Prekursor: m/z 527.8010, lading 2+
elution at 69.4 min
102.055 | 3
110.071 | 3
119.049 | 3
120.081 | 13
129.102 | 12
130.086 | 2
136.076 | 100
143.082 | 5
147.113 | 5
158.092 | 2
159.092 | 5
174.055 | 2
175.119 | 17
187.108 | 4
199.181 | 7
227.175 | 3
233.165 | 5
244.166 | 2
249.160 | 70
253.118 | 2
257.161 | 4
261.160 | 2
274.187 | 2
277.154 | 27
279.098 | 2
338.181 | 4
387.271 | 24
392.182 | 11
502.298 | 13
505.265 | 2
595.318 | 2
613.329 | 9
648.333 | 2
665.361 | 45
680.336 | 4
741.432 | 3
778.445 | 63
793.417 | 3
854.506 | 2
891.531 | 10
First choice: YLIYDIVR 99%
Elemental formula: C51H79N11O13
Mass error: +1.5 ppm
Backbone bonds with an ion: 7 of 7
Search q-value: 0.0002
From protein: mRNA-capping enzyme (mRNA-cap, Q9VY44)
Neutral mass: 1053.587 Da
Order not shown by the fragments: none
Ion assignments:
immonium Y: 136.076
a2: 249.160
y6: 778.445
y5: 665.361
b2: 277.154
y3: 387.271
y1: 175.119
y4: 502.298
int IYD: 392.182
y7: 891.531
int LI-CO: 199.181
y2-NH3: 257.161
int LI: 227.175
int YD: 279.098
y1-NH3: 158.092
int LIYD: 505.265
y5-NH3: 648.333
y2: 274.187

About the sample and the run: The sample under study is from Drosophila melanogaster. Enzymatic digestion was performed using trypsin. Acquired on Q Exactive with HCD.